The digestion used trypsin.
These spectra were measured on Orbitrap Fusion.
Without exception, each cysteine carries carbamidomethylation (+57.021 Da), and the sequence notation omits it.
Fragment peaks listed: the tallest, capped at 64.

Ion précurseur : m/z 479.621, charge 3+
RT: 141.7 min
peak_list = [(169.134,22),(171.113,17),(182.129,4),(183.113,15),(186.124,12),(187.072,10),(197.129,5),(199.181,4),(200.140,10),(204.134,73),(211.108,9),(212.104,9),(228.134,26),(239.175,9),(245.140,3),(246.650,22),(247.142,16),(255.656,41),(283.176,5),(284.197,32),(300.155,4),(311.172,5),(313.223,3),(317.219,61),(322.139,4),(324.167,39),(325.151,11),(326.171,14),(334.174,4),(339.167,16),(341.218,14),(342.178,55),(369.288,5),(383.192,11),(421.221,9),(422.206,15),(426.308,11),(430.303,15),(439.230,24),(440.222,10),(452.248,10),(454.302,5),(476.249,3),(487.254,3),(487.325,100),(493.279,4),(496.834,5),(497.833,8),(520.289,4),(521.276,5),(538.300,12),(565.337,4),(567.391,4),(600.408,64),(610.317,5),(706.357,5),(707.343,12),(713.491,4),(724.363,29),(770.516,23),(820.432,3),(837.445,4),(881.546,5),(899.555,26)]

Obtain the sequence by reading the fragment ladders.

In neutral form, the 3+ precursor at m/z 479.621 has a mass of 1435.841 Da.

y-ion series, C-terminus onward, starting at 19.018 (water plus a proton):
y2 204.134: +185.116 = a gap that fits G + K (order open)
y3 317.219: +113.085 = L/I
y4 430.303: +113.084 = L/I
y5 487.325: +57.022 = G
y6 600.408: +113.083 = L/I
y7 713.491: +113.083 = L/I
y8 770.516: +57.025 = G
y9 899.555: +129.039 = E
The last y ion falls 537.29 short of MH+, which corresponds to an unread stretch

b series (read from the N-terminus; start 1.007, a proton):
b2 228.134: +227.127 = a gap that fits A + R, or L/I + N, or Q + V (order open)
b3 342.178: +114.044 = N
b4 439.230: +97.052 = P
b5 538.300: +99.070 = V
b? 724.363: +186.063 = a gap that fits W, or A + D, or E + G (order open)
b? 837.445: +113.082 = L/I

Result: [gap 227.127]NPVEGLLGLL[gap 185.116], incomplete where a mass is shown. L stands for leucine or isoleucine, which have the same mass.

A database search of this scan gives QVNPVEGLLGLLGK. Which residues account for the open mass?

227.127: QV, 227.127 by calculation
185.116: GK, 185.116 by calculation
Total: 1435.840 Da calculated, 1435.841 Da from the precursor.

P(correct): 99%
Ions assigned:
169.13: internal-PV-CO
171.11: internal-GL
186.12: y2-H2O
187.07: internal-EG
197.13: internal-PV
200.14: a2
204.13: y2
211.11: b2-NH3
212.10: internal-NP
228.13: b2
284.20: internal-GLL
300.16: internal-EGL
311.17: internal-VNP
317.22: y3
324.17: b3-H2O
325.15: b3-NH3
326.17: internal-PVE
341.22: internal-GLLG
342.18: b3
383.19: internal-PVEG
421.22: b4-H2O
422.21: b4-NH3
430.30: y4
439.23: b4
487.33: y5
520.29: b5-H2O
521.28: b5-NH3
538.30: b5
600.41: y6
706.36: b7-H2O
707.34: b7-NH3
713.49: y7
724.36: b7
770.52: y8
837.45: b8
881.55: y9-H2O
899.56: y9